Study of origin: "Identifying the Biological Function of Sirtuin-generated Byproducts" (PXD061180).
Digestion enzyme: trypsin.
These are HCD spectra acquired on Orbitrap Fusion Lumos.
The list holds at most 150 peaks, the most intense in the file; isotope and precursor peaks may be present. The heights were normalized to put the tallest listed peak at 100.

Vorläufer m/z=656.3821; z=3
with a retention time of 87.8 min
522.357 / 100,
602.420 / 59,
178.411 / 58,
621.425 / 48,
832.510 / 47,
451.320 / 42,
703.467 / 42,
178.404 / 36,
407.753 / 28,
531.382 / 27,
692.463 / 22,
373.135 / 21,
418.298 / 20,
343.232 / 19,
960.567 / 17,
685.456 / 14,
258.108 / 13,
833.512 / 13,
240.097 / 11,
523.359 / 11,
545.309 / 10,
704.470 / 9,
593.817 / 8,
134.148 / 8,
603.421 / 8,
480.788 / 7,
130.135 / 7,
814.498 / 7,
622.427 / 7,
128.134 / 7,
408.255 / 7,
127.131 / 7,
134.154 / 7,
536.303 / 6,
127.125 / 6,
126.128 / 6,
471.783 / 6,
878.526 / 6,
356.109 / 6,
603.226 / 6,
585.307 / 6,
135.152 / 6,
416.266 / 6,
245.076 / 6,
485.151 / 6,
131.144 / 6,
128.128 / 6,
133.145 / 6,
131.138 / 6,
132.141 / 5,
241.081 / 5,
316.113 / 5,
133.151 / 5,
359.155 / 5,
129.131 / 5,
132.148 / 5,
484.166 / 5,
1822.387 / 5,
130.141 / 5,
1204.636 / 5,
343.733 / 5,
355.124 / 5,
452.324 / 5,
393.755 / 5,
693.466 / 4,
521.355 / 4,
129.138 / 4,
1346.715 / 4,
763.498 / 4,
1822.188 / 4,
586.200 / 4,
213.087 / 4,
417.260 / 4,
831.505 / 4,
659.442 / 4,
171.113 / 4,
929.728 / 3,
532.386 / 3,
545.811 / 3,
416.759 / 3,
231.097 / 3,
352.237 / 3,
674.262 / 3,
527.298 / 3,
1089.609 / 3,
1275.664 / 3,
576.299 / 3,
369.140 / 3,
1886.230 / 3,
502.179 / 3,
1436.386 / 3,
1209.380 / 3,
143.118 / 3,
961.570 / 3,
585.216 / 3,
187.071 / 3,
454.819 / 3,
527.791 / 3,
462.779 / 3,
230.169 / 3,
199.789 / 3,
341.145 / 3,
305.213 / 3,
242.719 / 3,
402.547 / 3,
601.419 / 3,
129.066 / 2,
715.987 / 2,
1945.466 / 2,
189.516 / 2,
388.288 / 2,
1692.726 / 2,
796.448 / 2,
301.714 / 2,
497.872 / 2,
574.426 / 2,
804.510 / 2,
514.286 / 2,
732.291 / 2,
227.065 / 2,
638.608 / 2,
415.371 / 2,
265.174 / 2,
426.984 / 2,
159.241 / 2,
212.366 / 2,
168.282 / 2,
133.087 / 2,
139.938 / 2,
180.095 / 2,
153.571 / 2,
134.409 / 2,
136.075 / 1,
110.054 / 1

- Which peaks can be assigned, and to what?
  451.320: y1 +K[+304.2071], 522.357: y2 +A, 621.425: y3 +V, 692.463: y4 +A, 763.498: y5 +A, 878.526: y6 +D, 418.298: b1 +[+304.2071]-L, 531.382: b2 +L, 602.420: b3 +A, 703.467: b4 +T, 832.510: b5 +E, 960.567: b6 +Q, 1089.609: b7 +E, 1204.636: b8 +D, 1275.664: b9 +A, 1346.715: b10 +A, 685.456: b4-18, 814.498: b5-18, 574.426: a3, 804.510: a5, 143.118: int(AV-28), 171.113: int(AV), 187.071: int(DA), 213.087: int(TE-18), 227.065: int(ED-18), 231.097: int(TE), 240.097: int(EQ-18), 245.076: int(ED), 258.108: int(EQ), 316.113: int(EDA), 341.145: int(TEQ-18), 355.124: int(QED-18), 359.155: int(TEQ), 373.135: int(QED), 502.179: int(EQED), 305.213: whole tag, 126.128: reporter, 127.125: reporter, 127.131: reporter, 128.128: reporter, 128.134: reporter, 129.131: reporter, 129.138: reporter, 130.135: reporter, 130.141: reporter, 131.138: reporter, 131.144: reporter, 132.141: reporter, 132.148: reporter, 133.145: reporter, 133.151: reporter, 134.148: reporter, 134.154: reporter, 135.152: reporter, 452.324: y1 iso1, 523.359: y2 iso1, 532.386: b2 iso1, 603.421: b3 iso1, 622.427: y3 iso1, 693.466: y4 iso1, 704.470: b4 iso1, 833.512: b5 iso1, 961.570: b6 iso1

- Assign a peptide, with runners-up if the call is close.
  [+304.2071]-LLATEQEDAAVAK[+304.2071], 99%